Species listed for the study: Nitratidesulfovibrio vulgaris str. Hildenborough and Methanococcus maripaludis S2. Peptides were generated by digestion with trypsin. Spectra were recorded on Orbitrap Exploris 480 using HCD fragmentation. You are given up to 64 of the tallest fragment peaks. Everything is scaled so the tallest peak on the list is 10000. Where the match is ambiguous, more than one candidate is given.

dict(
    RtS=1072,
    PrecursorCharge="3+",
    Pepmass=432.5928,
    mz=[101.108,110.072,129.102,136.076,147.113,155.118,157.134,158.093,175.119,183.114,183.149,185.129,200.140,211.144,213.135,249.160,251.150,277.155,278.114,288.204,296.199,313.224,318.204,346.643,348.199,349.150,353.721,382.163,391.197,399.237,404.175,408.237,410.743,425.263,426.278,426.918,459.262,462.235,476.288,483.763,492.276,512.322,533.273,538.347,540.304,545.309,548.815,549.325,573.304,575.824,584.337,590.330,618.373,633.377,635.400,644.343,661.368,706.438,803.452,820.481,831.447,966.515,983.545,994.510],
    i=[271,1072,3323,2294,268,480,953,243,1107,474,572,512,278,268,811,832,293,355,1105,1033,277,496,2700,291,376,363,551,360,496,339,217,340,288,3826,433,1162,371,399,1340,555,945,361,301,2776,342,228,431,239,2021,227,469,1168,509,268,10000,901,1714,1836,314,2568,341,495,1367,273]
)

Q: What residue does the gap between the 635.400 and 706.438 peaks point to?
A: Taking the difference yields 71.038, in agreement with alanine (A), residue mass 71.037.

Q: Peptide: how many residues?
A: Length: 11 residues.

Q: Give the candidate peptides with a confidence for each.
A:
  KALYNAPLHLR, 0.99

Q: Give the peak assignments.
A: 175.119 (y1), 288.204 (y2), 425.263 (y3), 213.135 (y3^2), 538.347 (y4), 635.400 (y5), 318.204 (y5^2), 706.438 (y6), 353.721 (y6^2), 820.481 (y7), 410.743 (y7^2), 983.545 (y8), 492.276 (y8^2), 548.815 (y9^2), 584.337 (y10^2), 200.140 (b2), 313.224 (b3), 476.288 (b4), 590.330 (b5), 661.368 (b6), 158.093 (y1-17), 408.237 (y3-17), 618.373 (y5-17), 803.452 (y7-17), 966.515 (y8-17), 483.763 (y8-17^2), 540.304 (y9-17^2), 575.824 (y10-17^2), 183.114 (b2-17), 296.199 (b3-17), 459.262 (b4-17), 573.304 (b5-17), 644.343 (b6-17), 101.108 (a1), 633.377 (a6), 426.918 (parent-17^3), 157.134 (internal AL-28), 183.149 (internal PL-28), 185.129 (internal AL), 211.144 (internal PL), 249.160 (internal LY-28), 251.150 (internal LH), 277.155 (internal LY), 278.114 (internal YN), 349.150 (internal YNA), 391.197 (internal LYN), 462.235 (internal ALYN), 110.072 (immonium H), 136.076 (immonium Y)